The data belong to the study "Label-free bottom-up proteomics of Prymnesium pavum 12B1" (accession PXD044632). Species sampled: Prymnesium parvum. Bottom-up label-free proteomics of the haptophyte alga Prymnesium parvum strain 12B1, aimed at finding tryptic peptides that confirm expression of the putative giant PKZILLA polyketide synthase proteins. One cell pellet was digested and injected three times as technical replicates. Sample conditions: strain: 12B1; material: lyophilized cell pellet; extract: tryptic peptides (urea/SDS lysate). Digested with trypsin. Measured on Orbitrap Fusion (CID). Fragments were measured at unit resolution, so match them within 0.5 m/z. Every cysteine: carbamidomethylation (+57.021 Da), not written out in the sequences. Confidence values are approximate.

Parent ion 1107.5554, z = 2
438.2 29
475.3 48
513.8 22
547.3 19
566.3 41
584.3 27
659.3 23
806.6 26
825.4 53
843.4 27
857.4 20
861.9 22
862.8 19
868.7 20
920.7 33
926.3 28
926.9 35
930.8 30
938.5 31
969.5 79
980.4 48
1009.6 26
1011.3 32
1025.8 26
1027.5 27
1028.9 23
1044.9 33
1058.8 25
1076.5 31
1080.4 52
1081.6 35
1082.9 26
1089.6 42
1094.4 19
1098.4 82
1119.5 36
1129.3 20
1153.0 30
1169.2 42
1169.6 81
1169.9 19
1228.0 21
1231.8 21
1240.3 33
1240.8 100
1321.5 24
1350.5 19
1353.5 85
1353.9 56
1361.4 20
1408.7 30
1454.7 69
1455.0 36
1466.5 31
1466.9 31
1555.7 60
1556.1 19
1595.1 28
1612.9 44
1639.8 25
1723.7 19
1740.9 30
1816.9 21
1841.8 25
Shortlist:
* LSATTQGTTLAAEYDTDSKLK: very high
Modified residues: none; Formula: C94H156N24O37; Calculated mass: 2213.1063 Da; Precursor mass error: -4.5 ppm; Protein match: Uncharacterized protein (AB1Y20_008974, A0AB34K2I1); Residues: 100-120; Species: Prymnesium parvum; Precursor neutral mass: 2213.096 Da
Peaks accounted for: y11 1240.8 | y12 1353.5 | y10 1169.6 | y8 969.5 | y13 1454.7 | y14 1555.7 | y4 475.3 | y15 1612.9 | b14 1408.7 | y16 1740.9 | b11-18 1027.5 | b6-18 584.3 | b9-18 843.4 | y7 806.6 | y17 1841.8 | b7 659.3 | y16-18(2+) 861.9 | y16-17 1723.7